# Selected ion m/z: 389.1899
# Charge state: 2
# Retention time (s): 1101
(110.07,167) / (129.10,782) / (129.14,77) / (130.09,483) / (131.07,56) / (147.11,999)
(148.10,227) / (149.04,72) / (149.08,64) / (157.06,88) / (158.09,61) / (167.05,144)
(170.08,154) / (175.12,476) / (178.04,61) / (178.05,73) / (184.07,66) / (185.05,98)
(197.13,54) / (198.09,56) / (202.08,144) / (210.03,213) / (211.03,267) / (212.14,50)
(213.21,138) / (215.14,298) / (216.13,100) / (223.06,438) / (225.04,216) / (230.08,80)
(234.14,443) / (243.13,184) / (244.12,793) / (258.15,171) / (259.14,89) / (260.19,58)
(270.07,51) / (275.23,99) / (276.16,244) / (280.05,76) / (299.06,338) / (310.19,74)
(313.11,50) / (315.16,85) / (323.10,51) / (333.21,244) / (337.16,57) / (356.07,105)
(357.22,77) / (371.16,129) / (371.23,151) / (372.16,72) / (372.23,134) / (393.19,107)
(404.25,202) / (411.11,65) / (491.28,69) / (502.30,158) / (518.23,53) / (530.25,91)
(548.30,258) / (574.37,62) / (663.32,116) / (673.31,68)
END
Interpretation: NDGSAVSK
Confidence in the match: 99%
Calculated mass: 776.3664 Da | Precursor error: -1.5 ppm | Matched intensity: 38% | Bonds covered: 7 of 7 | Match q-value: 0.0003 | Neutral mass: 776.365 Da | Order not fixed by the main ion series: none
Peak annotations:
129.10	y1-H2O
130.09	y1-NH3
147.11	y1
202.08	a2
216.13	y2-H2O
230.08	b2
234.14	y2
258.15	SAV internal
270.07	b3-NH3
315.16	GSAV internal
333.21	y3
404.25	y4
491.28	y5
548.30	y6
663.32	y7

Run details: The sample derives from Homo sapiens. Protein cleavage by trypsin. MS instrument: Q Exactive | fragmentation: HCD.